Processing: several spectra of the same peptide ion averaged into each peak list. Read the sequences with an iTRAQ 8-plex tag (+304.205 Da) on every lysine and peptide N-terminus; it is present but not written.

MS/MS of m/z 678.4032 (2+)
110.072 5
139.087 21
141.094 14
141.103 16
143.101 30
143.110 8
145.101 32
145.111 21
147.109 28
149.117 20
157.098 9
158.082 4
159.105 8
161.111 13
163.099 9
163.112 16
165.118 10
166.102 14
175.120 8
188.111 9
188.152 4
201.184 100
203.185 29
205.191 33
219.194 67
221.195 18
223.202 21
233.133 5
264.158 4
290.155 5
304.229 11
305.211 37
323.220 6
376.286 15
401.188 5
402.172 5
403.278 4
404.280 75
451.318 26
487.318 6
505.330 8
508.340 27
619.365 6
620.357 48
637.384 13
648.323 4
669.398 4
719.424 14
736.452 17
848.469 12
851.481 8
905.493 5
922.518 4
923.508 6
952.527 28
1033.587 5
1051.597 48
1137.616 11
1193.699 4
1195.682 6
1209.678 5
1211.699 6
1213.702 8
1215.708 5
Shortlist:
  VTDVEGK - 0.99
Explained intensity: 33% | Bond coverage: 6 of 6 | Protein: Elongation factor G (fusA, P0A6M8) | Position in protein: 498-504 | Taxon: Escherichia coli | Order not fixed by the main ion series: none
Annotated peaks: 451.32 = y(1), 508.34 = y(2), 637.38 = y(3), 736.45 = y(4), 851.48 = y(5), 952.53 = y(6), 404.28 = b(1), 505.33 = b(2), 620.36 = b(3), 719.42 = b(4), 848.47 = b(5), 905.49 = b(6), 619.37 = y(3)-H2O, 487.32 = b(2)-H2O, 376.29 = a(1), 669.40 = parent-H2O^2, 305.21 = intact tag

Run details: Species sampled: Escherichia coli. Fragment ions were generated by HCD.